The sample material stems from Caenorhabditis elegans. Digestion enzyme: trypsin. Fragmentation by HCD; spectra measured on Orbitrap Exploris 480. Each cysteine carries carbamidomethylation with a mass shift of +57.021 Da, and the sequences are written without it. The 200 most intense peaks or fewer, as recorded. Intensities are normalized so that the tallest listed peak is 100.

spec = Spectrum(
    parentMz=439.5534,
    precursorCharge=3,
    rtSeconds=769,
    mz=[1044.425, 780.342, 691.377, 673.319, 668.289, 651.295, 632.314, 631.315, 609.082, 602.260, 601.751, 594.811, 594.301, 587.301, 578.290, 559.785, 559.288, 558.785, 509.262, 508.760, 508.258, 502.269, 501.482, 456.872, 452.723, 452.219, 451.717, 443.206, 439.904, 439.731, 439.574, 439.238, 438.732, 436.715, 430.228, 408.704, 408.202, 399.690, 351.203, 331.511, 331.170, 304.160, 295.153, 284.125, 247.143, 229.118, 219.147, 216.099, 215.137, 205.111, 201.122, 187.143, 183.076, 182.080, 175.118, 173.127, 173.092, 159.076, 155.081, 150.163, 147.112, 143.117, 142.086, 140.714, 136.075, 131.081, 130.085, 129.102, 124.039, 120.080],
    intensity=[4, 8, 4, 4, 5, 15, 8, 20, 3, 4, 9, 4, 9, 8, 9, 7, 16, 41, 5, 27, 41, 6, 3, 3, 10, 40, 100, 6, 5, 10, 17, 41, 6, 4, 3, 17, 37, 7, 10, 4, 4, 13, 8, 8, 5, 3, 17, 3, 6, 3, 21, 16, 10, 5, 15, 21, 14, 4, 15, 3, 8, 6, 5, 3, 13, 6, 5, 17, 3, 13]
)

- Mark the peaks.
  173.092: a2 | 173.127: LS-CO internal | 175.118: y1 | 183.076: b2-H2O | 187.143: TL-CO internal | 201.122: LS internal | 215.137: TL internal | 284.125: b3-H2O | 295.153: y4(2+) | 304.160: y2 | 399.690: y6-NH3(2+) | 408.202: y6(2+) | 408.704: y6(2+) isotope | 443.206: y7-NH3(2+) | 451.717: y7(2+) | 452.219: y7(2+) isotope | 452.723: y7(2+) 2nd isotope | 508.258: y8(2+) | 508.760: y8(2+) isotope | 509.262: y8(2+) 2nd isotope | 558.785: y9(2+) | 559.288: y9(2+) isotope | 559.785: y9(2+) 2nd isotope | 594.301: y10(2+)

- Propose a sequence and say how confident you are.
  EATLSPEREER
Posterior probability: 99%